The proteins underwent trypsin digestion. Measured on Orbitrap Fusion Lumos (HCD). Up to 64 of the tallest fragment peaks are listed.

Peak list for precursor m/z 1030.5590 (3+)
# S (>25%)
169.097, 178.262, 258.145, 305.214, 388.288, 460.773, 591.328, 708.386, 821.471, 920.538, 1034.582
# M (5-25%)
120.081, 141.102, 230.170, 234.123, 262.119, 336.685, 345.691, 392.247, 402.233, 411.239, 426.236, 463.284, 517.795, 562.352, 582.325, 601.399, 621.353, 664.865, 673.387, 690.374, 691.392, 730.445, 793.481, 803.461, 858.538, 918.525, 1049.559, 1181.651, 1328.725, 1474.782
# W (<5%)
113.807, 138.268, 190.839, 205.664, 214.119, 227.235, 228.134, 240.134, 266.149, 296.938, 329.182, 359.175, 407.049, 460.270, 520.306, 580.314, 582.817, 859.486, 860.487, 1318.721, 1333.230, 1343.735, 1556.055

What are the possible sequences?
[TMTpro]-SAGTSLVNFFSSLMNLEEK[TMTpro]PAPAA (very high)

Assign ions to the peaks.
m/z 120.081: F immonium
m/z 141.102: int(PA-CO)
m/z 169.097: int(PA)
m/z 214.119: int(VN)
m/z 228.134: int(NL)
m/z 234.123: int(NF-CO)
m/z 240.134: y3-H2O
m/z 258.145: y3
m/z 262.119: int(NF)
m/z 266.149: int(PAP)
m/z 305.214: cleaved tag
m/z 329.182: y4
m/z 359.175: int(LMN)
m/z 392.247: b1
m/z 426.236: y5
m/z 463.284: b2
m/z 520.306: b3
m/z 562.352: int(EK[TMTpro])
m/z 601.399: int(K[TMTpro]PA)
m/z 621.353: b4
m/z 673.387: int(EEK[TMTpro]-H2O)
m/z 690.374: b5-H2O
m/z 691.392: int(EEK[TMTpro])
m/z 708.386: b5
m/z 730.445: int(EK[TMTpro]PA)
m/z 803.461: b6-H2O
m/z 821.471: b6
m/z 858.538: y6
m/z 920.538: b7
m/z 1034.582: b8
m/z 1181.651: b9
m/z 1328.725: b10
m/z 1474.782: y11

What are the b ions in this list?
b1, b2, b3, b4, b5, b6, b7, b8, b9 and b10.

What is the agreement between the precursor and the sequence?
A theoretical m/z of 1030.5539 puts the error at +4.9 ppm.

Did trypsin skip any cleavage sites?
No site was missed.